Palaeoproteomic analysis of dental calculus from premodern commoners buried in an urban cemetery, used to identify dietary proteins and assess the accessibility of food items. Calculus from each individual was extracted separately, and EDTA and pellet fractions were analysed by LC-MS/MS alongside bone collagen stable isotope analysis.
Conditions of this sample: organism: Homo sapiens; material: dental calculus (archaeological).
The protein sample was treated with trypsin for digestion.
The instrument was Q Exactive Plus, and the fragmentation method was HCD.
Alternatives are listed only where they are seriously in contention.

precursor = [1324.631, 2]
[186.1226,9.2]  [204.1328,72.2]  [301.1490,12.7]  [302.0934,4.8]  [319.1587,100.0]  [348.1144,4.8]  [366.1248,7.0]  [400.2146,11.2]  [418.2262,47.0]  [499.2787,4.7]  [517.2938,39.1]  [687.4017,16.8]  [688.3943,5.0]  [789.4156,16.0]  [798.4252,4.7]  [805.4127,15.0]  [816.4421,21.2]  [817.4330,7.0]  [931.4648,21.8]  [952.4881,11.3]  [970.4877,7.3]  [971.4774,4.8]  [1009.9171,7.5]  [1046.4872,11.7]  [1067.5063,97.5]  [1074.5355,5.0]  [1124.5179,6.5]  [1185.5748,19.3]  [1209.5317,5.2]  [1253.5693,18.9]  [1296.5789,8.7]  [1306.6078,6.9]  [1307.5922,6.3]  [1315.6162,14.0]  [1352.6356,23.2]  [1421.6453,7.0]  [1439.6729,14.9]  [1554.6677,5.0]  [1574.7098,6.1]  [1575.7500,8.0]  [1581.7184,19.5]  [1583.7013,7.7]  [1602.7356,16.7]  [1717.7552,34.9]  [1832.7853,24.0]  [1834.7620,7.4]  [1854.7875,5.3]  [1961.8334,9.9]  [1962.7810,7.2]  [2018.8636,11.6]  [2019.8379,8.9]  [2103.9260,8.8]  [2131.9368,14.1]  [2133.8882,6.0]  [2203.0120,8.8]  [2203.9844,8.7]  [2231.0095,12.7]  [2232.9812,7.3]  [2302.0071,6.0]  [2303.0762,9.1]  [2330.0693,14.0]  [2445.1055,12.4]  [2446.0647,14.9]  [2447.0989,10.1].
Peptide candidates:
#1 YDSILGRFDGEVSYDDEGIVVDGK, probability 0.90
Mods: none
Molecular formula: C116H174N28O43
Monoisotopic mass: 2647.2290 Da
Share of listed intensity explained: 82%
Neutral mass: 2647.247 Da
Fragment ions: 204.1328: y(2); 319.1587: y(3); 418.2262: y(4); 517.2938: y(5); 687.4017: y(7); 816.4421: y(8); 931.4648: y(9); 1046.4872: y(10); 1296.5789: y(12); 1581.7184: y(15); 1185.5748: y(22)^2+; 366.1248: b(3); 805.4127: b(7); 952.4881: b(8); 1067.5063: b(9); 1124.5179: b(10); 1253.5693: b(11); 1352.6356: b(12); 1439.6729: b(13); 1602.7356: b(14); 1717.7552: b(15); 1832.7853: b(16); 1961.8334: b(17); 2018.8636: b(18); 1009.9171: b(18)^2+; 2131.9368: b(19); 2231.0095: b(20); 2330.0693: b(21); 2445.1055: b(22); 186.1226: y(2)-H2O; 301.1490: y(3)-H2O; 400.2146: y(4)-H2O; 499.2787: y(5)-H2O; 798.4252: y(8)-H2O; 348.1144: b(3)-H2O; 1421.6453: b(13)-H2O; 2103.9260: a(19); 2203.0120: a(20); 1315.6162: precursor-H2O^2+; 302.0934: DGE internal